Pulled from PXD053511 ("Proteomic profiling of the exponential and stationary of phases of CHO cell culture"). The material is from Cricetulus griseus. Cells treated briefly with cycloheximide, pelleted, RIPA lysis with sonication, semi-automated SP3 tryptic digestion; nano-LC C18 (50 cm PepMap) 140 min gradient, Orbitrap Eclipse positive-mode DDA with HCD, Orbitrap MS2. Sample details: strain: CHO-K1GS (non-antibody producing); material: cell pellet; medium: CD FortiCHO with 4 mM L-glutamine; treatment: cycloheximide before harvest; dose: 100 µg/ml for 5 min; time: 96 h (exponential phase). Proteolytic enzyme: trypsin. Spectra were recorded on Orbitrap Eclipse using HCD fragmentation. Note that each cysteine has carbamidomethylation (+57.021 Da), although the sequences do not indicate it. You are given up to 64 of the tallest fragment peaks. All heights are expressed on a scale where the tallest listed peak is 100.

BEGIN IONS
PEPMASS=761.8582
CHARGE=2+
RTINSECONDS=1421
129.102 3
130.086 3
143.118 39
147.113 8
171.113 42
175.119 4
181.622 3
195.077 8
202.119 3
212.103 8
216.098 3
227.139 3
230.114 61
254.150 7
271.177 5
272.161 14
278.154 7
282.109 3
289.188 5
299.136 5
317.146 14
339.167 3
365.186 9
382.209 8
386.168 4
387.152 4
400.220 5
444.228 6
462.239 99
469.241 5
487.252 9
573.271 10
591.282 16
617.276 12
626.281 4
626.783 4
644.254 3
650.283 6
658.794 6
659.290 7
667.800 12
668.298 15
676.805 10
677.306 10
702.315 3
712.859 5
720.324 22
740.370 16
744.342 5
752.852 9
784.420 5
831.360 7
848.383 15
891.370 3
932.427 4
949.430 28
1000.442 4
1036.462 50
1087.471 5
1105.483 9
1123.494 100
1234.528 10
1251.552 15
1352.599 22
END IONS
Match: AVTQSSTQEEPSMK 0.99
PTMs: none
Monoisotopic mass: 1521.6981 Da
Mass error: +2.5 ppm
Cleavages seen: 12 of 13
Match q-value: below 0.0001
Species: Cricetulus griseus
Measured neutral mass: 1521.702 Da
Residues the ladder does not order: A1-V2
Peaks accounted for: {"1123.494": "y10", "462.239": "y4", "230.114": "int. TQ", "1036.462": "y9", "171.113": "b2", "143.118": "a2", "949.430": "y8", "1352.599": "y12", "720.324": "y6", "591.282": "y5", "848.383": "y7", "668.298": "y12-H2O 2+ isotope", "1251.552": "y11", "272.161": "b3", "317.146": "int. TQS", "617.276": "y11-H2O 2+", "667.800": "y12-H2O 2+", "677.306": "y12 2+ isotope", "573.271": "y5-H2O", "1234.528": "y11-NH3", "676.805": "y12 2+", "365.186": "y3", "1105.483": "y10-H2O", "487.252": "b5", "752.852": "parent-H2O 2+", "382.209": "b4-H2O", "147.113": "y1", "212.103": "int. TQ-H2O", "254.150": "b3-H2O", "278.154": "y2", "831.360": "y7-NH3", "444.228": "y4-H2O", "299.136": "int. TQS-H2O", "469.241": "b5-H2O", "400.220": "b4", "626.783": "y11 2+ isotope", "626.281": "y11 2+", "387.152": "int. QEE", "932.427": "b9", "702.315": "y6-H2O", "129.102": "y1-H2O", "216.098": "int. QS", "202.119": "int. TQ-CO", "130.086": "y1-NH3"}